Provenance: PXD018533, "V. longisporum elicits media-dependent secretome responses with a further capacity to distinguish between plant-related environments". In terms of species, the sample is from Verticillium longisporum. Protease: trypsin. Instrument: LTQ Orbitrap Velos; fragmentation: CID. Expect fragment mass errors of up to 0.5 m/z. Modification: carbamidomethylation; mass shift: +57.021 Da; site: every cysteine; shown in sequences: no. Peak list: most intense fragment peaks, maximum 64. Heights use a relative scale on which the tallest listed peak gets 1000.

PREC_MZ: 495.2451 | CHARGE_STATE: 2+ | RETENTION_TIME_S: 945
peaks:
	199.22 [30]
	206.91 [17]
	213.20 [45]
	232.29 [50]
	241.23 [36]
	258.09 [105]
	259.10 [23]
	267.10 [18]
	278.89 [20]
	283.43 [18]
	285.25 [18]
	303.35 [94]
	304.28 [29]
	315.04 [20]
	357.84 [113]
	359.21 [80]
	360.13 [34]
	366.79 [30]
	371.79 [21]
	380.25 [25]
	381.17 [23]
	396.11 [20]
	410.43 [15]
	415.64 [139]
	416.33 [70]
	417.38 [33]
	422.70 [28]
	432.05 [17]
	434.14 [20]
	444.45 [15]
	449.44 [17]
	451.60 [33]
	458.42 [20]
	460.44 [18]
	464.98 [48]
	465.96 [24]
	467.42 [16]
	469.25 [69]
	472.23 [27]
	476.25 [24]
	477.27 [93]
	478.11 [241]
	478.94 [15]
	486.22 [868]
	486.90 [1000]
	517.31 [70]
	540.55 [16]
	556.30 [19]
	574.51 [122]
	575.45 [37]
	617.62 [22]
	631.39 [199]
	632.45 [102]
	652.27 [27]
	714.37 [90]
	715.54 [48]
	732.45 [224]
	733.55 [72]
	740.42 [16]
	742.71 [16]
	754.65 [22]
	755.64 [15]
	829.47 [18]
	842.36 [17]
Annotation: 232.29 = y2 +GR, 303.35 = y3 +A, 517.31 = y5 +TL, 574.51 = y6 +G, 631.39 = y7 +G, 732.45 = y8 +T, 366.79 = y8++, 415.64 = y9++ +P, 258.09 = b2 +CP, 359.21 = b3 +T, 714.37 = y8-H2O, 357.84 = y8-H2O++, 486.22 = precursor-H2O++, 575.45 = y6 isotope, 632.45 = y7 isotope, 733.55 = y8 isotope
Best hit: CPTGGTLAGR
Certainty: 99%
Competing matches: n/a
Modifications: only the fixed ones | Chemical formula: C39H68N14O14S | Mass error: -0.4 ppm | Intensity explained: 49% | Neutral mass: 988.476 Da | Order not fixed by the main ion series: T6-L7, G9-R10